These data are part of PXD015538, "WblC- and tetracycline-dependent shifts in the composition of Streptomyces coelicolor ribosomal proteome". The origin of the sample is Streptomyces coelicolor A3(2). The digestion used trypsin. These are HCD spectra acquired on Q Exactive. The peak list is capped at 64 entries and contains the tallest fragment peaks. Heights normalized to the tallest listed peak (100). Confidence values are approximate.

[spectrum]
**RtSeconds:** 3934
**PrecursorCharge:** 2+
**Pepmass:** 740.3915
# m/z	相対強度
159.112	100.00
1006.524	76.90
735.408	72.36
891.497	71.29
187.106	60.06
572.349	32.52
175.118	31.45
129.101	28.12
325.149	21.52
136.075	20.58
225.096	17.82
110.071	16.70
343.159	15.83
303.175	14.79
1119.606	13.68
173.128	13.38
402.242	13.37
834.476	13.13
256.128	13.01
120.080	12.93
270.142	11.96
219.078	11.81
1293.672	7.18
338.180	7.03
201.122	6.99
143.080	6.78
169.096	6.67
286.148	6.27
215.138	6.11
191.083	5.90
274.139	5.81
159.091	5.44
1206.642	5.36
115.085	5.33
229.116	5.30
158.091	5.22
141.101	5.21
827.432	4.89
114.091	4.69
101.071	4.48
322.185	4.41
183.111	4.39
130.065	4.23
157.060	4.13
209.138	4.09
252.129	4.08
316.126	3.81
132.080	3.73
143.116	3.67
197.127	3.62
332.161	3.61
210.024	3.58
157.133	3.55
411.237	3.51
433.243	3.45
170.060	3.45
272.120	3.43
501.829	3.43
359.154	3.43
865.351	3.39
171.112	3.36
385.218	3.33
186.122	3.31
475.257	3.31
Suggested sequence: SVSSIDGVYGLVGAR (confidence 0.99)
Chemical formula: C64H106N18O22
Monoisotopic mass: 1478.7729 Da
Precursor error: -3.0 ppm
Intensity explained: 72%
Source protein: Alanine racemase N-terminal domain-containing protein (SCO3903, Q9X8T9)
Residues: 95-109
Precursor neutral mass: 1478.768 Da
Ions assigned: y1 175.118; y3 303.175; y4 402.242; y6 572.349; y7 735.408; y8 834.476; y9 891.497; y10 1006.524; y11 1119.606; y12 1206.642; y13 1293.672; b2 187.106; b3 274.139; y1-NH3 158.091; y3-NH3 286.148; y4-NH3 385.218; b2-H2O 169.096; b3-H2O 256.128; b4-H2O 343.159; a2 159.112; int GL-CO 143.116; int GL 171.112; int SI-CO 173.128; int SI-H2O 183.111; int SI 201.122; int ID 229.116; int DGV 272.120; int VYGL 433.243; imm. Y 136.075